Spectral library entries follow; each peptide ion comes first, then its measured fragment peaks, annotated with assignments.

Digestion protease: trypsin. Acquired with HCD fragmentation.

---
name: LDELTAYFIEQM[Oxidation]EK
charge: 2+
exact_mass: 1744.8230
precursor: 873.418
peak_mz: [358.161,229.118,940.439,120.081,1103.499,1172.608,876.442,314.172,1039.506,1174.542,272.173,245.077,136.075,201.124,1275.572,1211.586,303.309,389.183,680.300,941.454,856.449,1078.463,423.188,169.098,147.112,1034.595,171.149,801.451,512.227,928.528,983.478,1285.683,233.166,1195.568,130.087,245.129,914.556,175.119,358.206,271.208,688.362,449.206,258.111,415.214,855.405,306.886]
intensity: [100,68,65,60,53,52,48,47,41,40,40,38,36,33,32,30,30,29,29,27,26,26,26,24,24,24,24,24,23,22,22,21,21,21,19,19,19,18,18,18,17,17,17,16,16,16]
assignment: ["b3","b2","y7","imm(F)","y8",null,"y7-CH4SO",null,"y8-CH4SO","y9",null,"internal DE","imm(Y)","a2","y10","y10-CH4SO",null,null,"y5",null,null,null,"y3",null,"y1",null,null,null,null,null,null,null,null,"b10","y1-NH3",null,null,null,null,null,null,null,null,"internal ELTA",null,null]
P(correct): 0.99

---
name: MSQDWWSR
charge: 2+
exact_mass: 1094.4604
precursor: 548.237
peak_mz: [187.108,136.076,129.102,120.081,837.466,175.119,571.318,185.165,537.322,964.422,104.053,355.123,240.098,749.337,634.309,129.066,651.409,110.072,201.123,101.071,536.322,650.416,699.408,836.465,102.055,213.160,867.417,199.180,147.113,770.378,877.395,229.118,389.251,883.452,263.106,427.165,448.232,276.167,262.152,812.496,233.165,426.158,159.091,721.439,359.242,147.077,191.085,171.150,215.139,143.118,338.100,219.080,249.161,866.430,146.064,873.438,486.146,946.411,530.287,173.128,215.102,705.866,505.303,244.093]
intensity: [100,89,80,72,68,61,59,58,54,54,44,43,41,39,37,36,34,34,33,31,30,29,28,28,27,27,26,25,25,25,23,23,23,22,20,19,19,19,18,17,17,16,16,16,15,15,15,15,14,14,14,13,13,13,12,12,12,12,12,12,12,12,12,11]
assignment: [null,null,null,null,null,"y1",null,null,null,"y7","imm(M)",null,null,"y5","y4",null,null,null,null,"imm(Q)",null,null,null,null,null,null,null,null,null,null,"y6",null,null,null,null,null,"y3",null,"y2",null,null,null,"imm(W)",null,null,null,"a2",null,null,null,null,"b2",null,null,null,null,null,"y7-H2O",null,null,null,null,null,null]
P(correct): 0.99

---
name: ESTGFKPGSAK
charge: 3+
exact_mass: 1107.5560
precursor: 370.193
peak_mz: [129.102,459.257,396.224,136.076,130.086,359.199,423.222,348.190,147.113,120.081,717.390,171.076,587.353,102.055,571.284,485.255,110.072,126.055,315.172,230.132,446.749,177.102,276.171,362.204,313.150,253.118,472.756,199.072,373.208,215.139,294.179,189.087,471.256,449.231,441.245,181.061,175.119,161.093,366.680,302.159,159.076,185.092,630.357,143.081,157.134,249.094,645.345,823.384,115.087,235.145,225.125,732.339,589.290,254.116,298.174,272.173,529.308,197.130,367.715,169.061,153.067,119.050,185.163,335.682]
intensity: [100,64,38,35,27,26,25,21,20,20,17,15,14,13,12,12,11,11,11,10,10,10,9,8,8,8,7,7,7,7,7,7,6,6,6,6,6,6,6,5,5,5,5,5,5,5,5,5,5,4,4,4,4,4,4,4,4,4,4,4,4,4,4,4]
assignment: ["y1-H2O","y5","y8++",null,"y1-NH3","y7-NH3++",null,null,"y1","imm(F)","y7-NH3",null,"y6","a1",null,null,null,null,null,"y5++","y9++",null,null,"y4","internal PGSA",null,null,"b2-H2O",null,null,"y6++","a2",null,null,"y5-H2O",null,null,null,null,null,null,null,null,null,null,null,null,null,null,null,null,null,null,null,null,null,null,null,"y7++",null,null,null,null,null]
P(correct): 0.99

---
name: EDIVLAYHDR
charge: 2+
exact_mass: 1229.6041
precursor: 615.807
peak_mz: [647.370,606.831,197.128,214.154,989.523,147.112,774.386,860.479,661.306,225.122,746.438,129.102,246.180,854.398,245.075,102.055,242.149,873.454,560.340,224.139,175.119,130.086,567.276,110.071,967.479,196.144,244.092,358.159,402.197,590.264,468.206,817.365,354.165,371.192,101.071,136.075,183.149,501.265,1094.548,972.505,566.289,514.254,226.082,843.455,215.137,591.283,971.510,947.477,1102.607,467.224,359.264,186.124,289.113,177.102,1066.554,227.064,129.066,353.181,201.123,120.081,440.214,744.351,200.139,185.165]
intensity: [100,70,68,62,54,47,44,39,38,32,31,31,30,29,29,26,25,25,23,22,22,21,21,21,21,20,20,19,17,17,16,15,14,14,13,12,12,11,11,11,10,10,10,9,9,9,9,9,9,8,8,8,8,8,8,8,8,8,8,8,7,7,7,7]
assignment: [null,null,null,null,null,null,"y6",null,"y5",null,null,null,null,null,"b2","a1",null,"y7",null,null,"y1",null,null,"imm(H)",null,null,null,"b3",null,"y4",null,null,null,null,null,"imm(Y)",null,null,null,null,null,null,null,null,null,null,null,null,null,null,null,null,null,null,null,"b2-H2O",null,null,null,null,null,null,null,null]
P(correct): 0.99

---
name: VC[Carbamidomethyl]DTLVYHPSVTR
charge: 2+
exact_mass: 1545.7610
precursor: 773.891
peak_mz: [559.321,859.438,958.508,696.377,1287.658,589.264,253.085,136.075,175.118,724.359,110.072,1172.625,571.251,1071.577,129.102,416.146,147.112,276.066,377.111,742.381,330.167,414.227,260.106,375.135,216.345,568.299,594.454,497.273,544.255,472.191,479.755,960.460,171.113,303.317,393.018,129.451,343.197,156.077,118.451]
intensity: [100,92,84,60,36,28,27,26,24,19,18,17,17,17,16,16,15,15,15,14,14,14,14,13,11,11,11,11,11,10,10,10,10,10,10,10,9,9,9]
assignment: ["y5","y7","y8","y6","y11","b5",null,"imm(Y)","y1","y12++","imm(H)","y10","b5-H2O","y9",null,null,null,"internal C[Carbamidomethyl]D","internal C[Carbamidomethyl]DT",null,"internal DTL",null,"b2","b3",null,null,null,null,null,null,"y8++",null,null,null,null,null,null,null,null]
P(correct): 0.99